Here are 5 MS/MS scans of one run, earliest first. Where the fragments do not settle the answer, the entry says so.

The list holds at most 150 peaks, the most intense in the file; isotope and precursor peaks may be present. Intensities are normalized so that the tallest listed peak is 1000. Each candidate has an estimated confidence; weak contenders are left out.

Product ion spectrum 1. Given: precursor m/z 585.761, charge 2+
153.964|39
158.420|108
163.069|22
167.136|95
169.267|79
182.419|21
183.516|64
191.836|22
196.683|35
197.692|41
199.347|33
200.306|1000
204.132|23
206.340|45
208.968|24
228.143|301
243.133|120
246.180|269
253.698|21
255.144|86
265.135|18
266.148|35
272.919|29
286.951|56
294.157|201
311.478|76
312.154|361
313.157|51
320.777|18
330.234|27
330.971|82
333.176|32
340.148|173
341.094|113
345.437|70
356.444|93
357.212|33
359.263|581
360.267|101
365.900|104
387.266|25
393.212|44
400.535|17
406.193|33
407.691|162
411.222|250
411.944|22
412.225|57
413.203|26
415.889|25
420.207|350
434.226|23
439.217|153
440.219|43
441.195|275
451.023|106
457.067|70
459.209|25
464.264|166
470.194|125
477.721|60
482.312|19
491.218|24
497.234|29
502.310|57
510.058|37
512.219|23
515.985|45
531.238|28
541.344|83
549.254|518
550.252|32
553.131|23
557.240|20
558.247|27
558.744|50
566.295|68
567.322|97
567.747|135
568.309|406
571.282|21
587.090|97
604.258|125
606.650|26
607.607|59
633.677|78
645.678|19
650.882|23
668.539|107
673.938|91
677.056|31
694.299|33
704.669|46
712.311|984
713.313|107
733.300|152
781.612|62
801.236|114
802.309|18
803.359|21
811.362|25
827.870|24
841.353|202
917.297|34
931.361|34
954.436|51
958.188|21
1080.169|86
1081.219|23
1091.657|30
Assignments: y2 (204.132), b3-H2O (312.154), b3-H2O isotope (313.157), y3 (333.176), internal LEY (406.193), y4 (420.207), b4-H2O (441.195), b4 (459.209), y8 2+ (477.721), y5-H2O (531.238), y5 (549.254), y5 isotope (550.252), b5-H2O (604.258), y6-H2O (694.299), y6 (712.311), y6 isotope (713.313), b6-H2O (733.300), y7 (841.353), y8 (954.436)
Plausible peptides:
* Q[Deamidated]SLEYESQ[Deamidated]GK	confident
Theoretical neutral mass: 1169.5088 Da
Cleavages seen: 7 of 9

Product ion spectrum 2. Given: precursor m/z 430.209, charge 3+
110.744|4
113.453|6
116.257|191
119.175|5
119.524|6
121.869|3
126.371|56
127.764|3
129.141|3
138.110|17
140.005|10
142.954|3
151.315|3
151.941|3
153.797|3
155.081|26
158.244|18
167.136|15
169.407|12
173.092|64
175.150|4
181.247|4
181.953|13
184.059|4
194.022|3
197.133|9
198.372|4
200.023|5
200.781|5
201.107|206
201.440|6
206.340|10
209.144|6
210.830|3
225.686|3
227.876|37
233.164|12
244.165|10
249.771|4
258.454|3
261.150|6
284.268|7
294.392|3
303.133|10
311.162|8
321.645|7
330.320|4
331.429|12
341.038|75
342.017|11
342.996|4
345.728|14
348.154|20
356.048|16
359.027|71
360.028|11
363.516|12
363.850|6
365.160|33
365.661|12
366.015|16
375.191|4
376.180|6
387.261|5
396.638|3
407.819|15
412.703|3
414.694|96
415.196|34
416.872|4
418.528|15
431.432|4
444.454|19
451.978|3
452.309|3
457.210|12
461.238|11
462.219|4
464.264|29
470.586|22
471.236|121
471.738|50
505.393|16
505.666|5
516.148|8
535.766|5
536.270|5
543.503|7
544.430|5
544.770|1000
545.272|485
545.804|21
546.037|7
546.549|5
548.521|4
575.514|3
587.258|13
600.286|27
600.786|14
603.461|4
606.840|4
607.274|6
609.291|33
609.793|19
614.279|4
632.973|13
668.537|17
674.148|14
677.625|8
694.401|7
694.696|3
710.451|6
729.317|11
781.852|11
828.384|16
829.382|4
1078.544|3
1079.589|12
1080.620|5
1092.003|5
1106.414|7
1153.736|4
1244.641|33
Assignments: a2 (173.092), b2-NH3 (184.059), y6 2+ (321.645), b3 (348.154), y10 3+ (363.516), y10 3+ isotope (363.850), y7 2+ (365.160), y7 2+ isotope (365.661), y4 (376.180), y8 2+ (414.694), y8 2+ isotope (415.196), b4 (461.238), y9 2+ (471.236), y9 2+ isotope (471.738), y10-H2O 2+ (535.766), y10-H2O 2+ isotope (536.270), y10 2+ (544.770), y10 2+ isotope (545.272), y11-H2O 2+ (600.286), y11-H2O 2+ isotope (600.786), y11 2+ (609.291), y11 2+ isotope (609.793), y7 (729.317), y8 (828.384), y8 isotope (829.382)
Plausible peptides:
* AQ[Deamidated]FIVSHEGGDK	probable
Theoretical neutral mass: 1287.6095 Da
Cleavages seen: 7 of 11
Protein match: Lipocalin/cytosolic fatty-acid binding domain-containing protein (A0A8R2R486)

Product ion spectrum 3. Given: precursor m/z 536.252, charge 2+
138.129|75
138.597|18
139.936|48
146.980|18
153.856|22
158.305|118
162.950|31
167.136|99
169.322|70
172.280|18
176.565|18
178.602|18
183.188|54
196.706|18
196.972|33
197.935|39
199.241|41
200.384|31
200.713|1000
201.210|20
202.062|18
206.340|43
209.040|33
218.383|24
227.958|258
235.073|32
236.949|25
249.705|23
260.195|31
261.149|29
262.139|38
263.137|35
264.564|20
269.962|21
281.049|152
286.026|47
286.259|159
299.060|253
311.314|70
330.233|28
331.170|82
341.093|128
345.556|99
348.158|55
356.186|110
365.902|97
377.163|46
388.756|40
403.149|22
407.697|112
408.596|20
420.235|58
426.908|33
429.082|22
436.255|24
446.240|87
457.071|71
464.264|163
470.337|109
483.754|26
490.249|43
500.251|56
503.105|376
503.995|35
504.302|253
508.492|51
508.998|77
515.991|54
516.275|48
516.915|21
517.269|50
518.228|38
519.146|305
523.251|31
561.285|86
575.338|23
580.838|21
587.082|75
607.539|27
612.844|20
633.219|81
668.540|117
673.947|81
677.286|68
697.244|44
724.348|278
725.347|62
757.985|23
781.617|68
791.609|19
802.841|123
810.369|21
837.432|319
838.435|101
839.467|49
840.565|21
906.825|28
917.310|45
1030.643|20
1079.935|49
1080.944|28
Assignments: b2 (235.073), y2 (262.139), b3 (348.158), y3 (377.163), y4 (490.249), y5 (561.285), y6 (724.348), y6 isotope (725.347), b7 (810.369), y7 (837.432), y7 isotope (838.435)
Plausible peptides:
* SM[Oxidation]IYALDDK	likely

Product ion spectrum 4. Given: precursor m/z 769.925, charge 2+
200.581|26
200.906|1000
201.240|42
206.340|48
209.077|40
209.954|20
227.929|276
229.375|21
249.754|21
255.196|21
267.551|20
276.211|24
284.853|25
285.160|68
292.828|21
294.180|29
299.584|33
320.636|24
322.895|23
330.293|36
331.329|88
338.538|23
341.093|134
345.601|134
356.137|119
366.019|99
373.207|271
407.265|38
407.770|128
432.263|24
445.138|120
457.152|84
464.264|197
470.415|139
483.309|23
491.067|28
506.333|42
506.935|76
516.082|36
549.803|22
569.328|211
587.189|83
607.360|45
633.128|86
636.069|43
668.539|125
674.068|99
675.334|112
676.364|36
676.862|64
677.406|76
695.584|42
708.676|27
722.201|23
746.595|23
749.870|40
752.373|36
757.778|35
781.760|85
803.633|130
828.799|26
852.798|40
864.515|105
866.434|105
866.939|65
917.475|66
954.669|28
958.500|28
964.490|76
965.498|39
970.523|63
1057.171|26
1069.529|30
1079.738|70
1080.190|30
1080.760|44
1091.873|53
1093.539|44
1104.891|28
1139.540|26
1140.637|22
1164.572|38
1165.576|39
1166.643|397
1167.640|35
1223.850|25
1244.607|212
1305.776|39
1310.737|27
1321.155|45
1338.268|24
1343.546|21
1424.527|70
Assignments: no assignments
Plausible peptides: not identified

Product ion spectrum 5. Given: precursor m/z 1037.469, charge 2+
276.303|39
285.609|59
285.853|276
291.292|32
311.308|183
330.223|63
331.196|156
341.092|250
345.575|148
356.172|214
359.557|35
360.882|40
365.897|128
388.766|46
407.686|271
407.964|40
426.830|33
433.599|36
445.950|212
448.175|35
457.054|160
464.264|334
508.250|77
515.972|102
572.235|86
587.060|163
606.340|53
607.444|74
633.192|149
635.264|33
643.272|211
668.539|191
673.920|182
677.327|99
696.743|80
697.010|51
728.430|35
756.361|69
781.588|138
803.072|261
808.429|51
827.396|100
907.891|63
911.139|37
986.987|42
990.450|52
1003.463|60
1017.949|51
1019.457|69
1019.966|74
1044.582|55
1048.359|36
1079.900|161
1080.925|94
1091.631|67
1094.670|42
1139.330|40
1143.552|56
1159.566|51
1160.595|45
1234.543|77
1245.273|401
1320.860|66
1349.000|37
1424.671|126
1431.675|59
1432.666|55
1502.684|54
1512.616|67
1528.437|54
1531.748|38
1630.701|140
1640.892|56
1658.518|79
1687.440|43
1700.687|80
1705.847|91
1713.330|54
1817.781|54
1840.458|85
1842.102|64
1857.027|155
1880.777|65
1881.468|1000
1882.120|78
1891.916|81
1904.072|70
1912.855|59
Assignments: y4 (572.235), y5 (643.272), y6 (756.361), y7 (827.396), y8 (990.450), y10 (1234.543), b12 (1431.675), b12 isotope (1432.666), b13 (1502.684), y12 (1512.616), y14 (1700.687)
Plausible peptides:
* FILSTDYDEYAIAYTC[+58.0055]K	probable
Protein match: Lipocalin/cytosolic fatty-acid binding domain-containing protein (A0A8R2R486)

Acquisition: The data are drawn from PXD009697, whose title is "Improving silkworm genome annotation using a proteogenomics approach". Taxon: Bombyx mori. Proteins extracted, separated by SDS-PAGE, in-gel digested; peptides analysed by shotgun nanoflow LC-MS/MS on an Ettan MDLC system coupled to an LTQ-Orbitrap. The protein sample was treated with trypsin for digestion. Note that the instrument was LTQ Orbitrap.